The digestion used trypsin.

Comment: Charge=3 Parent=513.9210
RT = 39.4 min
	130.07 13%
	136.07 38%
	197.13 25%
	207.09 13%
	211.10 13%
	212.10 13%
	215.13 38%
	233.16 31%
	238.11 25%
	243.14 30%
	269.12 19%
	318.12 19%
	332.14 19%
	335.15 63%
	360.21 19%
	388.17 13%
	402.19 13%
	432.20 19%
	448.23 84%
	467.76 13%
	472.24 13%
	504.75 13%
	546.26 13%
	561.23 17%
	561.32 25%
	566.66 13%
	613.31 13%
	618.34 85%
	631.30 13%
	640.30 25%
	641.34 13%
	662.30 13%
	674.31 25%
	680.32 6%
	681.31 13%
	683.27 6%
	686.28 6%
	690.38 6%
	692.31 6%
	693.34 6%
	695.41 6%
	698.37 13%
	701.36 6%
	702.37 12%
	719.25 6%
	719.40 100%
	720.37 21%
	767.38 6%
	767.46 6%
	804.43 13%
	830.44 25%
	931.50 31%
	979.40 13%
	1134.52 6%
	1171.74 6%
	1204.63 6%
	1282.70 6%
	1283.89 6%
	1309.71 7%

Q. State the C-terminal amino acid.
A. Arginine, written R.

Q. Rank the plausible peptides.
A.
1. EIYGQTETGLIC(cam)R - 0.99

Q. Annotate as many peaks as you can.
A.
y(2) 335.15
y(3) 448.23
y(4) 561.32
y(5) 618.34
y(6) 719.40
y(6)++ 360.21
y(10) 1134.52
b(2) 243.14
b(6) 692.31
y(2)-NH3 318.12
y(6)-H2O 701.36
y(6)-NH3 702.37
y(7)-H2O 830.44
y(8)-H2O 931.50
y(11)-H2O++ 640.30
b(3)-H2O 388.17
b(6)-H2O 674.31
a(2) 215.13
int. TET 332.14